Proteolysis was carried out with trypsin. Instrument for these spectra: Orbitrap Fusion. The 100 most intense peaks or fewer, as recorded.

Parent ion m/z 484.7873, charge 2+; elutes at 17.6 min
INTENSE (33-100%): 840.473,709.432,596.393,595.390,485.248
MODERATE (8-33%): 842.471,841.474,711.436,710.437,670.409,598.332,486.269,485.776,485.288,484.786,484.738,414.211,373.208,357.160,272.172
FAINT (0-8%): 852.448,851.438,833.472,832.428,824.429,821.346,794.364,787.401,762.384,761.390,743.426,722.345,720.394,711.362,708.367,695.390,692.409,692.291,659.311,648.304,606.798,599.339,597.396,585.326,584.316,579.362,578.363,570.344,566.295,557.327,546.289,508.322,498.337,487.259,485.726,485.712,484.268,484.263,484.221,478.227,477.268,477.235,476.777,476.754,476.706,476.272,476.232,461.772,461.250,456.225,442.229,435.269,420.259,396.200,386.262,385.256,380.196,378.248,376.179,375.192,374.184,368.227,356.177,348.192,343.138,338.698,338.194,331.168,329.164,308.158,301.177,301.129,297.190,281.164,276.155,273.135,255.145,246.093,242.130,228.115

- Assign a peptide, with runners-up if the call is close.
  {"KMNPIIPR": "99%"}

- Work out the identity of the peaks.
  242.130	b2-H2O
255.145	y2-NH3
272.172	y2
356.177	b3-H2O
357.160	b3-NH3
368.227	y3-NH3
374.184	b3
385.256	y3
386.262	y3 M+1
456.225	int(MNPI)
476.272	precursor-NH3++
484.786	precursor++
485.288	precursor++ M+1
498.337	y4
578.363	y5-NH3
584.316	b5
595.390	y5
596.393	y5 M+1
597.396	y5 M+2
692.409	y6-NH3
709.432	y6
710.437	y6 M+1
711.436	y6 M+2
840.473	y7
841.474	y7 M+1
842.471	y7 M+2

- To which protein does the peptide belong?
  Secretion protein HlyD family protein (NU08_0180, A0A444W4P5, Flavobacterium anhuiense), residues 46 to 53.

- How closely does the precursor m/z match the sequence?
  Calculated m/z: 484.7891; error: -3.8 ppm.